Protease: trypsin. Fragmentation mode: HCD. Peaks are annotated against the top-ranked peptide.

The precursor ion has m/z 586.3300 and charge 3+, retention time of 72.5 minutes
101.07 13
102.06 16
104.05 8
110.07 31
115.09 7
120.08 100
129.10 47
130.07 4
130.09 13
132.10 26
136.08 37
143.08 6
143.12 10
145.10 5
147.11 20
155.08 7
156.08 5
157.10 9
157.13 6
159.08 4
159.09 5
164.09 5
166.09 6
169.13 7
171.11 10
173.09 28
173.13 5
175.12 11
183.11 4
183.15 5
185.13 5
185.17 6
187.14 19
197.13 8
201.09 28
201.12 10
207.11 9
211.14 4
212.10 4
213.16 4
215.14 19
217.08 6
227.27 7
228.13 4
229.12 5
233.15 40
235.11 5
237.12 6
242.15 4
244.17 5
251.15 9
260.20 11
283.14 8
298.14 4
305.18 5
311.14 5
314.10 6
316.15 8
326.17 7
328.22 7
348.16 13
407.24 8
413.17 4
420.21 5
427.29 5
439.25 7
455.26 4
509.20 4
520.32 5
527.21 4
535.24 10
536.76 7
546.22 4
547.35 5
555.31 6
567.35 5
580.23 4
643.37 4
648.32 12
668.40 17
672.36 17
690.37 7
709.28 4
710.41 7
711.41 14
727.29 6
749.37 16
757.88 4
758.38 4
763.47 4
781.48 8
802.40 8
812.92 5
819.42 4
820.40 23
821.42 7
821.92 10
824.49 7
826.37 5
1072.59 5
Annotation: 147.11 is y1 | 305.18 is y3 | 420.21 is y4 | 535.24 is y5 | 648.32 is y6 | 749.37 is y7 | 820.40 is y8 | 157.10 is b1 | 242.15 is b4++ | 711.41 is b6 | 824.49 is b7 | 130.09 is y1-NH3 | 201.12 is y2-NH3 | 316.15 is y6-NH3++ | 802.40 is y8-H2O | 129.10 is a1 | 326.17 is PVE internal | 439.25 is PVEL internal | 102.06 is imm. E
Possible identities:
1) (carb)-LTKPVELIATLDDSAK	30%
2) LTK(carb)PVELIATLDDSAK	15%
3) anything else	55%
The fragments leave the site open.